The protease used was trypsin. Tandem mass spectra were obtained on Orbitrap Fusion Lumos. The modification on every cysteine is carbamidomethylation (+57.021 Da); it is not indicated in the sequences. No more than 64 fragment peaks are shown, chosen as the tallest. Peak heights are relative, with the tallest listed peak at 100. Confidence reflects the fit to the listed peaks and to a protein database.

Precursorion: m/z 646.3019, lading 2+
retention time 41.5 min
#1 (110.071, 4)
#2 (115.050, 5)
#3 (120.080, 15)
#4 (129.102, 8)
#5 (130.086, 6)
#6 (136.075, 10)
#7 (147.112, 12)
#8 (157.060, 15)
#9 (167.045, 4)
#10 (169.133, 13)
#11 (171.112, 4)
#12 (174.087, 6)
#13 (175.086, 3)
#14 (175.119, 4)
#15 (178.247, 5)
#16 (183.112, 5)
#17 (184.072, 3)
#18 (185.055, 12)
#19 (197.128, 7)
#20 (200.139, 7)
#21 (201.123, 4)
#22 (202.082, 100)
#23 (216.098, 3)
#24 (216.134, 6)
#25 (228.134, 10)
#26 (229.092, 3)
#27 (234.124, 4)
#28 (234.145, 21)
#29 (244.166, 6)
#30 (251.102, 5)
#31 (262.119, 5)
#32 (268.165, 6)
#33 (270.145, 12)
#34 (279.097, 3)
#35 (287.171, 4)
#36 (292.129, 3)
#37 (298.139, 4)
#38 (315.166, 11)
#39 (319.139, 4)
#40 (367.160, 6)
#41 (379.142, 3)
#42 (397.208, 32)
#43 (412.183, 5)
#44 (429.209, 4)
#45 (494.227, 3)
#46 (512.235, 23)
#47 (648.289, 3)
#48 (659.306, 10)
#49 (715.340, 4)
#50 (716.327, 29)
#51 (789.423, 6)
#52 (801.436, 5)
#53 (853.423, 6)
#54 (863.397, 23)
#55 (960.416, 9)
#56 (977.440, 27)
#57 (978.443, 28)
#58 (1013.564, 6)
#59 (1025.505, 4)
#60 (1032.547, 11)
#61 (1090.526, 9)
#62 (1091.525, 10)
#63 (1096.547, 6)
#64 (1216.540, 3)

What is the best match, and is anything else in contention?
SNINFGFN[+0.9840]YSK
Estimated probability: 99%
Other candidates: none

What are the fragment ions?
202.082 → b2
397.208 → y3
716.327 → y6
978.443 → y8 isotope
977.440 → y8
512.235 → y4
863.397 → y7
234.145 → y2
120.080 → imm(F)
185.055 → b2-NH3
147.112 → y1
315.166 → b3
228.134 → int NI
136.075 → imm(Y)
659.306 → y5
1091.525 → y9 isotope
1090.526 → y9
960.416 → y8-NH3
129.102 → y1-H2O
200.139 → int NI-CO
216.134 → y2-H2O
174.087 → a2
130.086 → y1-NH3
251.102 → int YS
262.119 → int NF
412.183 → b4-NH3
429.209 → b4
298.139 → b3-NH3
319.139 → int NFG
287.171 → a3
234.124 → int NF-CO
184.072 → b2-H2O
494.227 → y4-H2O
279.097 → int N[+0.9840]Y

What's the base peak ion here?
That's b2 at m/z 202.082, in other words the first 2 residues (SN), charge 1+.

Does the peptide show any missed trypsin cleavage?
None were missed.